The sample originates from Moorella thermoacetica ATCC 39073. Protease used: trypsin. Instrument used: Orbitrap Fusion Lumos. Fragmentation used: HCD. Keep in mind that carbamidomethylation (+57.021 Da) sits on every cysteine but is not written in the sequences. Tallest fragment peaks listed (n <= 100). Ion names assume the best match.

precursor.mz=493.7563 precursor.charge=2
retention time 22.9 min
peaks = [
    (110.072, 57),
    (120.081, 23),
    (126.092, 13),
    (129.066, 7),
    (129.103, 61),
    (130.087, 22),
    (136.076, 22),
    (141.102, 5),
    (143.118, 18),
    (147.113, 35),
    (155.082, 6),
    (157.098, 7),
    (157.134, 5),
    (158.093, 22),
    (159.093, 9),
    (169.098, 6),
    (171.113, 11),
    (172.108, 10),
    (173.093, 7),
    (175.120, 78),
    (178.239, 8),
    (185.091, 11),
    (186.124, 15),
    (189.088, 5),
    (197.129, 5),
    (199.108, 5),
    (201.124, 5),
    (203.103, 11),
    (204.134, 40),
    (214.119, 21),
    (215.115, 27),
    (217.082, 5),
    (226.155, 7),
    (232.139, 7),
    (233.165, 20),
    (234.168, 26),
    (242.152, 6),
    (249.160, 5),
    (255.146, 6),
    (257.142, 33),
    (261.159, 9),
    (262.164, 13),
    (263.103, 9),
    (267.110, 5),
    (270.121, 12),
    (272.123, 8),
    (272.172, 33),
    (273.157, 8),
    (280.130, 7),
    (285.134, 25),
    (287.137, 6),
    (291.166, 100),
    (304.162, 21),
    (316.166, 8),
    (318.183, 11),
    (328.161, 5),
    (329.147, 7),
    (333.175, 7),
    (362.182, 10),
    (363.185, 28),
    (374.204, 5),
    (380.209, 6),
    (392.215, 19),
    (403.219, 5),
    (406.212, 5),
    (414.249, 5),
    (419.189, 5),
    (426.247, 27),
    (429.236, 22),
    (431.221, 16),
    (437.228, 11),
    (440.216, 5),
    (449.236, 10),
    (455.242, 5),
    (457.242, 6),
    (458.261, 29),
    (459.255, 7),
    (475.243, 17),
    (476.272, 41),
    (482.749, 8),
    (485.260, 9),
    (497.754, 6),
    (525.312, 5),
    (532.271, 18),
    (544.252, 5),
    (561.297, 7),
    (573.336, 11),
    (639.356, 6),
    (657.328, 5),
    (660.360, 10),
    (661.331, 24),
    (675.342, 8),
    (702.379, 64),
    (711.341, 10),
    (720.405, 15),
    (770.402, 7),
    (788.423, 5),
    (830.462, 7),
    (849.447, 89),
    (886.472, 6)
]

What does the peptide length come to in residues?
It contains 7 residues.

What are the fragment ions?
y2 +RE	304.162
y3 +D	419.189
y4 +L	532.271
y5 +K(+42.01)	702.379
y6 +F	849.447
b2 +HF	285.134
b3 +K(+42.01)	455.242
y2-NH3	287.137
b3-H2O	437.228
b5-H2O++	333.175
a2	257.142
imm. H	110.072
imm. F	120.081
imm. K(ac)-NH3	126.092
imm. K(ac)	143.118

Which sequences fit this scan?
HFK(+42.01)LDRE
Confidence: high

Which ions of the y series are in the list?
y2, y3, y4, y5 and y6.

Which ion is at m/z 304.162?
It is y2 at m/z 304.162: the last 2 residues (RE), charge 1+.

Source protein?
Aspartokinase (Moth_1304, Q2RIX2), residues 399 to 405.